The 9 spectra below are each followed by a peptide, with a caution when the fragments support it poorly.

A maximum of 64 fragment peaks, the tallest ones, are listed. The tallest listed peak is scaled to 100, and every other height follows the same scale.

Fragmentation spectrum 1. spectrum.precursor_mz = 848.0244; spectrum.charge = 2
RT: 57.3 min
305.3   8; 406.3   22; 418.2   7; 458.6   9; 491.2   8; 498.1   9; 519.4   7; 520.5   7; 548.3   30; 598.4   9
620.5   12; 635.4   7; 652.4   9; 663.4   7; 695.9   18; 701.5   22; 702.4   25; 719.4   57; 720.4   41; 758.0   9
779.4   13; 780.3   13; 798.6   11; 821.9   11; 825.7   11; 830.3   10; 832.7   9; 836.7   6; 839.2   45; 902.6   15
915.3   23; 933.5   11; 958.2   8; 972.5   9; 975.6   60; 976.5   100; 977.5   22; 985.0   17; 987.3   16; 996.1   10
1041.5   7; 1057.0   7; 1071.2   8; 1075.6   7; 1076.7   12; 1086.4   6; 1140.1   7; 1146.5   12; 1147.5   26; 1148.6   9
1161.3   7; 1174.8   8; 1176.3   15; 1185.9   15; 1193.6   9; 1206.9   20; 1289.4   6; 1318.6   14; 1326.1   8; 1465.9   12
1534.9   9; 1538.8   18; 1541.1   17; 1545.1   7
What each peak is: 548.3 y(2), 635.4 y(3), 779.4 y(5), 975.6 y(7), 406.3 b(1), 519.4 b(2), 620.5 b(3), 719.4 b(4), 1146.5 b(9), 701.5 b(4)-H2O, 1041.5 b(8)-H2O, 491.2 a(2)
Leading candidate: [TMTpro]-TITVPVSGSPK[TMTpro] as its M+1 isotope - almost certain, 99%
Backbone bonds with an ion: 7 of 10
Source protein: BRCA2-interacting transcriptional repressor EMSY (EMSY, Q7Z589)
Measured neutral mass: 1694.034 Da (M+1 peak)

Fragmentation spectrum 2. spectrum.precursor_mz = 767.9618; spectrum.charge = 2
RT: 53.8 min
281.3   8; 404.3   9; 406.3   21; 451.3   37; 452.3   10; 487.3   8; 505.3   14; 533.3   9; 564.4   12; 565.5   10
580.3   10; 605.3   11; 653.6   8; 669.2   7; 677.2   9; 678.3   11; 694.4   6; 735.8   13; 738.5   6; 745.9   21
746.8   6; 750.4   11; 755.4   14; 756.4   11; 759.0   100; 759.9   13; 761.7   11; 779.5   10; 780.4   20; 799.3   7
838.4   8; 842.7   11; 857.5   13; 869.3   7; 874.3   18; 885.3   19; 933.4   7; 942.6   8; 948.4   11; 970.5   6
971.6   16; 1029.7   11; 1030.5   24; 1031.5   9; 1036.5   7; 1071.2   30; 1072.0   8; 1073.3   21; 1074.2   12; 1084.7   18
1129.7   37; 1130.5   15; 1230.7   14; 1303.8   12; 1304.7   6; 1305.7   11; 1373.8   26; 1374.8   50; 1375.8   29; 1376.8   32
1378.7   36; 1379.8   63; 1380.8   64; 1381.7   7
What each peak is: 451.3 y(1), 678.3 y(3), 779.5 y(4), 942.6 y(5), 1029.7 y(6), 406.3 b(1), 505.3 b(2), 755.4 b(4), 970.5 b(6), 487.3 b(2)-H2O, 738.5 b(4)-NH3, 838.4 b(5)-H2O, 564.4 y(2) or a(3), 452.3 y(1) M+1
Leading candidate: [TMTpro]-TVSYTNLK[TMTpro] as its M+1 isotope - almost certain, 99%
Backbone bonds with an ion: 7 of 7
Source protein: Discoidin domain-containing receptor 2 (DDR2, Q16832)
Measured neutral mass: 1533.909 Da (M+1 peak)

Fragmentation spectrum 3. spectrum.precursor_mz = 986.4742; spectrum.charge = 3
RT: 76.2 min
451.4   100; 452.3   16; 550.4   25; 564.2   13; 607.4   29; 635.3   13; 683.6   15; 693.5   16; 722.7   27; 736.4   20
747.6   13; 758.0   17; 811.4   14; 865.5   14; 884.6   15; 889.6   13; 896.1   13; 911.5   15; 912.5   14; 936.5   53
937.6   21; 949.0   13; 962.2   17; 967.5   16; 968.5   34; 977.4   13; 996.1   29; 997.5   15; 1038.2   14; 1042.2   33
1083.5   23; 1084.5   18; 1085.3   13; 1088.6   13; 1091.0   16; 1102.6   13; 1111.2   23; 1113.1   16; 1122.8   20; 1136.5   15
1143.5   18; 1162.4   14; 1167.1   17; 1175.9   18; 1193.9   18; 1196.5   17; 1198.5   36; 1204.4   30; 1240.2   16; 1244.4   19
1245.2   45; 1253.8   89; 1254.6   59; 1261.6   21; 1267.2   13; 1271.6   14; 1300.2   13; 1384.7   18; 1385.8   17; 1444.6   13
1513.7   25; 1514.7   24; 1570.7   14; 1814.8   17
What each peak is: 451.4 y(1), 550.4 y(2), 607.4 y(3), 736.4 y(4), 865.5 y(5), 1143.5 y(7), 1271.6 y(9), 722.7 y(11)^2+, 635.3 b(3), 936.5 b(6), 1083.5 b(7), 1198.5 b(8), 1384.7 b(10), 1513.7 b(11), 1570.7 b(12), 1111.2 b(18)^2+, 1204.4 b(20)^2+, 1253.8 b(21)^2+, 1254.6 y(9)-NH3, 452.3 y(1) M+1, 1084.5 b(7) M+1, 1385.8 b(10) M+1, 1514.7 b(11) M+1
Leading candidate: [TMTpro]-NSESTLFDSVEGDGAM[Oxidation]MEEGVK[TMTpro] as its M+1 isotope - more likely than not, 75%; [TMTpro]-NSESTLFDSVEGDGAMM[Oxidation]EEGVK[TMTpro] as its M+1 isotope - less likely, 20%
These differ only in where the modification sits.
Source protein: Transcription termination factor 1 (TTF1, Q15361)
Measured neutral mass: 2956.401 Da (M+1 peak)

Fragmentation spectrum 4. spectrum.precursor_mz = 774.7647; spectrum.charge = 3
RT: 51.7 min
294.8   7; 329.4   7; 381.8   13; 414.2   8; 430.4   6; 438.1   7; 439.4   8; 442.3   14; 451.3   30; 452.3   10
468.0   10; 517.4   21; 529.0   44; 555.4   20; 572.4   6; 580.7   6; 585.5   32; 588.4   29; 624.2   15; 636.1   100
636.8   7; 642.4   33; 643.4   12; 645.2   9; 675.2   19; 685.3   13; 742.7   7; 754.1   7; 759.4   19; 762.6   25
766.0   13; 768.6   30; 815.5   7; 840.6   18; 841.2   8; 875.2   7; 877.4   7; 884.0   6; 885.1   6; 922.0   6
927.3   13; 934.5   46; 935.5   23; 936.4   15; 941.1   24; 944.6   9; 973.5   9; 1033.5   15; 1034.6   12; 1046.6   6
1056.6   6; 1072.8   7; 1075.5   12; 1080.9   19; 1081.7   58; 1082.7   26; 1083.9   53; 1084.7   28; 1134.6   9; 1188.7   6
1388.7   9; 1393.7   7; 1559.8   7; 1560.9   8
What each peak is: 451.3 y(1), 588.4 y(2), 294.8 y(2)^2+, 762.6 y(4), 381.8 y(4)^2+, 877.4 y(5), 439.4 y(5)^2+, 934.5 y(6), 1033.5 y(7), 517.4 y(7)^2+, 1134.6 y(8), 840.6 y(13)^2+, 884.0 y(14)^2+, 442.3 b(1), 555.4 b(2), 642.4 b(3), 973.5 b(6), 645.2 b(9)^2+, 1559.8 b(12), 875.2 y(14)-H2O^2+, 1056.6 b(7)-H2O, 585.5 b(8)-H2O^2+, 636.1 b(9)-H2O^2+, 685.3 b(10)-H2O^2+, 414.2 a(1), 1046.6 a(7), 468.0 y(6)^2+ or y(11)-H2O^3+, 675.2 y(10)^2+ or y(3), 768.6 precursor-H2O^3+, 452.3 y(1) M+1, 643.4 b(3) M+1, 935.5 y(6) M+1, 1034.6 y(7) M+1, 1560.9 b(12) M+1
Leading candidate: [TMTpro]-HLSPYATLTVGDSSHK[TMTpro] as its M+1 isotope - almost certain, 99%
Backbone bonds with an ion: 11 of 15
Source protein: Extended synaptotagmin-1 (ESYT1, Q9BSJ8)
Measured neutral mass: 2321.272 Da (M+1 peak)

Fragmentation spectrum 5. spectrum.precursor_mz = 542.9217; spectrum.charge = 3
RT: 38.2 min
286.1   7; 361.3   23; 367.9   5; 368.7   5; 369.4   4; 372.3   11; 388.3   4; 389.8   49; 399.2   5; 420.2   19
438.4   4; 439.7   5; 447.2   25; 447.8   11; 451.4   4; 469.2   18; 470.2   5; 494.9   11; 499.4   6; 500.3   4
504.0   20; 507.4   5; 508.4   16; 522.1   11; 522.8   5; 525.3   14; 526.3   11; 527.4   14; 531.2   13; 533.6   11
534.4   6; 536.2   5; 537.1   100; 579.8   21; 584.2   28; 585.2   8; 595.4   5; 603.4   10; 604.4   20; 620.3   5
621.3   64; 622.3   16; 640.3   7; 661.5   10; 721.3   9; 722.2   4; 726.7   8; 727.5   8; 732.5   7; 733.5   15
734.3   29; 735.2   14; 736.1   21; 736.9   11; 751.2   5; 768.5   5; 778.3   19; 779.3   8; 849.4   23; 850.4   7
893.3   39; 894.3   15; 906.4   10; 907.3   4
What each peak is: 469.2 y(3), 584.2 y(4), 721.3 y(5), 361.3 y(5)^2+, 778.3 y(6), 389.8 y(6)^2+, 893.3 y(7), 447.2 y(7)^2+, 504.0 y(8)^2+, 604.4 y(10)^2+, 420.2 b(1), 507.4 b(2), 621.3 b(3), 734.3 b(4), 849.4 b(5), 906.4 b(6), 579.8 b(8)^2+, 661.5 b(9)^2+, 537.1 precursor-H2O^3+, 470.2 y(3) M+1, 585.2 y(4) M+1, 622.3 b(3) M+1, 722.2 y(5) M+1, 735.2 b(4) M+1, 779.3 y(6) M+1, 850.4 b(5) M+1, 894.3 y(7) M+1, 907.3 b(6) M+1
Leading candidate: [TMTpro]-DSNIN[Deamidated]GHDYMR - almost certain, 99%
Precursor mass error: +0.3 ppm
Backbone bonds with an ion: 9 of 10
Source protein: Kinase D-interacting substrate of 220 kDa (KIDINS220, Q9ULH0)
Measured neutral mass: 1625.743 Da

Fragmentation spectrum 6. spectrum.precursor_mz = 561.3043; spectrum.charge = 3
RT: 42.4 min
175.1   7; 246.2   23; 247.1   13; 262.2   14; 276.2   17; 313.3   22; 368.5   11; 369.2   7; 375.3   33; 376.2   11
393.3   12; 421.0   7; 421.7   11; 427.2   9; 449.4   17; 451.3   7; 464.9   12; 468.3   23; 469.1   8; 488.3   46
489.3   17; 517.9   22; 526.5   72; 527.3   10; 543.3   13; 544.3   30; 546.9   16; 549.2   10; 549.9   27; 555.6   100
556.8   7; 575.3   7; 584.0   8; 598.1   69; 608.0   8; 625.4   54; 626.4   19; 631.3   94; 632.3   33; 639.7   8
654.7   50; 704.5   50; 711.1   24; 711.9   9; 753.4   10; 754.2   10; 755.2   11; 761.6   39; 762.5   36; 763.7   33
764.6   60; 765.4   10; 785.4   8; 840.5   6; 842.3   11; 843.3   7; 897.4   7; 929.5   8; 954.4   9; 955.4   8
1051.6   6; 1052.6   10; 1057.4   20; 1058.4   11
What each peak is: 175.1 y(1), 262.2 y(2), 375.3 y(3), 488.3 y(4), 625.4 y(5), 753.4 y(6), 840.5 y(7), 421.0 y(7)^2+, 897.4 y(8), 449.4 y(8)^2+, 954.4 y(9), 1051.6 y(10), 526.5 y(10)^2+, 608.0 y(11)^2+, 468.3 b(1), 631.3 b(2), 785.4 b(4), 842.3 b(5), 929.5 b(6), 1057.4 b(7), 598.1 b(8)^2+, 654.7 b(9)^2+, 711.1 b(10)^2+, 754.2 b(11)^2+, 555.6 precursor-H2O^3+, 376.2 y(3) M+1, 469.1 b(1) M+1, 489.3 y(4) M+1, 626.4 y(5) M+1, 632.3 b(2) M+1, 843.3 b(5) M+1, 1058.4 b(7) M+1
Leading candidate: [TMTpro]-YYPGGSQHLISR - almost certain, 99%
Precursor mass error: +0.1 ppm
Backbone bonds with an ion: 11 of 11
Source protein: Kinase D-interacting substrate of 220 kDa (KIDINS220, Q9ULH0)
Measured neutral mass: 1680.891 Da

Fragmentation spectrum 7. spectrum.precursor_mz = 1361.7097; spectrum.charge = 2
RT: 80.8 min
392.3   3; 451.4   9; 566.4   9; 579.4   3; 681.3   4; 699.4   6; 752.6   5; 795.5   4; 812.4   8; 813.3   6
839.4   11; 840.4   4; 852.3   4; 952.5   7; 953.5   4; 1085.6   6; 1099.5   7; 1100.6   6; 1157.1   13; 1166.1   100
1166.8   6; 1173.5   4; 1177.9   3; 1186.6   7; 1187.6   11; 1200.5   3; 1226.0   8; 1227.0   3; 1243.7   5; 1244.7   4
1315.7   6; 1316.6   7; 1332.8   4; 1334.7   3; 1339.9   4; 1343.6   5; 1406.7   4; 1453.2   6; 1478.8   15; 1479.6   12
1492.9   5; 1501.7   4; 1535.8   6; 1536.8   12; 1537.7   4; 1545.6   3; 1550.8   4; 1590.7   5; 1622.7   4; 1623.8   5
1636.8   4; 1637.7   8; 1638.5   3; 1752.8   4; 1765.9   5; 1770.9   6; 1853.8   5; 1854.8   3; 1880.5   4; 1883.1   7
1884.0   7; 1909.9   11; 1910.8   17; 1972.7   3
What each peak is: 451.4 y(1), 566.4 y(2), 752.6 y(4), 839.4 y(5), 952.5 y(6), 1099.5 y(7), 1186.6 y(8), 1315.7 y(9), 1478.8 y(10), 1636.8 y(12), 1765.9 y(13), 1909.9 y(15), 392.3 b(1), 699.4 b(4), 812.4 b(5), 1085.6 b(8), 1243.7 b(10), 1406.7 b(11), 1535.8 b(12), 1622.7 b(13), 1883.1 b(15), 1157.1 y(19)-H2O^2+ or y(19)-NH3^2+, 840.4 y(5) M+1, 953.5 y(6) M+1, 1100.6 y(7) M+1, 1244.7 b(10) M+1, 1479.6 y(10) M+1, 1884.0 b(15) M+1
Leading candidate: [TMTpro]-SPPLIGSESAYESFLSADDK[TMTpro] as its M+1 isotope - almost certain, 99%
Backbone bonds with an ion: 14 of 19
Source protein: Microtubule-associated protein 1B (MAP1B, P46821)
Measured neutral mass: 2721.405 Da (M+1 peak)

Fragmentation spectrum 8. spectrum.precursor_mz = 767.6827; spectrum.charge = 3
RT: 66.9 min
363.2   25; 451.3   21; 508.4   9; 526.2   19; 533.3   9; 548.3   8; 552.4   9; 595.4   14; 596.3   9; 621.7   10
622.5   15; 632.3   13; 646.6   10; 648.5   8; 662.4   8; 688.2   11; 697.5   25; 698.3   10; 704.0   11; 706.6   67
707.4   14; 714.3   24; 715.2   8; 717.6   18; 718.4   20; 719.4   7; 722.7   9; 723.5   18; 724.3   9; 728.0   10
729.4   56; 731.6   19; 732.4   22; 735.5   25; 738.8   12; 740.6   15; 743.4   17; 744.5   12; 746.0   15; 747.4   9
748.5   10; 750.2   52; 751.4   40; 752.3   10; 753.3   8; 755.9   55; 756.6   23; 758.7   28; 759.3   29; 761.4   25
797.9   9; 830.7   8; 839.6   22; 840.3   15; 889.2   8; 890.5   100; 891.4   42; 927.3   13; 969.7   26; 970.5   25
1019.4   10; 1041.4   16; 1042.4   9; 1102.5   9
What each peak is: 363.2 y(3), 526.2 y(4), 927.3 y(7), 1041.4 y(8), 706.6 y(12)^2+, 533.3 b(2), 632.3 b(3), 761.4 b(4), 890.5 b(5), 1102.5 b(7), 595.4 b(8)^2+, 688.2 b(10)^2+, 731.6 b(11)^2+, 743.4 b(4)-H2O, 839.6 b(13)-H3PO4^2+, 891.4 b(5) M+1, 1042.4 y(8) M+1
Leading candidate: [TMTpro]-LDVEEPDSANSS[Phospho]FYSTR - about even, 45%; [TMTpro]-LDVEEPDSANSSFY[Phospho]STR - less likely, 35%; [TMTpro]-LDVEEPDSANS[Phospho]SFYSTR - less likely, 5%
These differ only in where the modification sits.
Source protein: Nuclear mitotic apparatus protein 1 (NUMA1, Q14980)
Measured neutral mass: 2300.026 Da

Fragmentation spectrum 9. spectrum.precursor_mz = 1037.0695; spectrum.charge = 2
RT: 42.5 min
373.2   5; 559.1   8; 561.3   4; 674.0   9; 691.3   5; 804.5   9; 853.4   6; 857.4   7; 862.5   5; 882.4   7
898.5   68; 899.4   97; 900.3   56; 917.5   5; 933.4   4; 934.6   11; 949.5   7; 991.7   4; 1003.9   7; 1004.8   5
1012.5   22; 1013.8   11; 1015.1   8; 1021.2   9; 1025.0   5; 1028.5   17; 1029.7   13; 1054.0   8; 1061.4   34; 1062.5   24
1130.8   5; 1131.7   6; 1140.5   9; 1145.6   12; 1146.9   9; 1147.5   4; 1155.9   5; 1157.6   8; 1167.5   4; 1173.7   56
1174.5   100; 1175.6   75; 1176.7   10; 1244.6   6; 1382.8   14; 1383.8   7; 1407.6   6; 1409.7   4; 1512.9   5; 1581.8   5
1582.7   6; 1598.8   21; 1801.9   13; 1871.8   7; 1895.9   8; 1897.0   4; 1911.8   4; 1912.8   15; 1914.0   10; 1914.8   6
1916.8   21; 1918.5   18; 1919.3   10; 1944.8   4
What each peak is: 373.2 y(3), 559.1 y(5), 898.5 y(8), 691.3 y(12)^2+, 804.5 b(5), 1173.7 b(8), 1512.9 b(11), 561.3 y(10)-H2O^2+, 1581.8 b(12)-H2O, 1582.7 b(12)-NH3, 1145.6 a(8)
Leading candidate: [TMTpro]-GLSQNQQIPQNSVTPR as its M+2 isotope - less likely, 35%; [TMTpro]-GLSQNQQIPQN[Deamidated]SVTPR as its M+1 isotope - less likely, 15%
A deamidated peptide is hard to tell from a heavier isotope of the unmodified one.
Measured neutral mass: 2072.124 Da (M+2 peak)

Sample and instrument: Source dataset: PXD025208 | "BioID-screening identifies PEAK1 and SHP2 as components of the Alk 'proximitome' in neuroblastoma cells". Species of origin: Homo sapiens. Experimental condition: strain: neuroblastoma cell line expressing inducible ALK-BirA*; material: cells; extract: streptavidin pull-down of biotinylated proteins. Protein cleavage by trypsin. Fragmentation was carried out by CID, with Orbitrap Fusion Lumos as the instrument. The fragment scans are low resolution (about ±0.5 m/z).